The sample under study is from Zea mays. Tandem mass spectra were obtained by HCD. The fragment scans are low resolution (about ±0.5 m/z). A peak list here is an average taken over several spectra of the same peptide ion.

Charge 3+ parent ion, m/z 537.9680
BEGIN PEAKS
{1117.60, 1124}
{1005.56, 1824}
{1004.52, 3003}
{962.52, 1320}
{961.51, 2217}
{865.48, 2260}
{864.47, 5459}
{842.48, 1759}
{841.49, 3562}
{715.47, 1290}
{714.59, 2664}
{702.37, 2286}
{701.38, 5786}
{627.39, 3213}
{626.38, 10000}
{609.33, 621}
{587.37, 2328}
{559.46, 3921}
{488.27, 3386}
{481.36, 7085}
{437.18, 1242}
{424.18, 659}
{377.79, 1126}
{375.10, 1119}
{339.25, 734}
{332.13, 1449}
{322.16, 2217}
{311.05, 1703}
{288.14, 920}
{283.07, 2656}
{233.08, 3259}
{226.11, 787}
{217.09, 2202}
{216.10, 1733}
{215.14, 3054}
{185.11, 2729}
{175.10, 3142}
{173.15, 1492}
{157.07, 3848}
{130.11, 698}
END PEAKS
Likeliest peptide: SPFYLYSKPQILR
Assignment confidence: 99%
Alternatives: n/a
Mods: none | Theoretical neutral mass: 1610.8821 Da | Residues the ladder does not order: S1-P2, P9-I11
Annotated peaks:
157.07 → a2 or y1-18
175.10 → y1
185.11 → b2
288.14 → y2
332.13 → b3
377.79 → y6(2+)
559.46 → y9(2+)
609.33 → y5-17
626.38 → y5
627.39 → y5+i
714.59 → y11(2+)
841.49 → y7
842.48 → y7+i
1004.52 → y8
1005.56 → y8+i
1117.60 → y9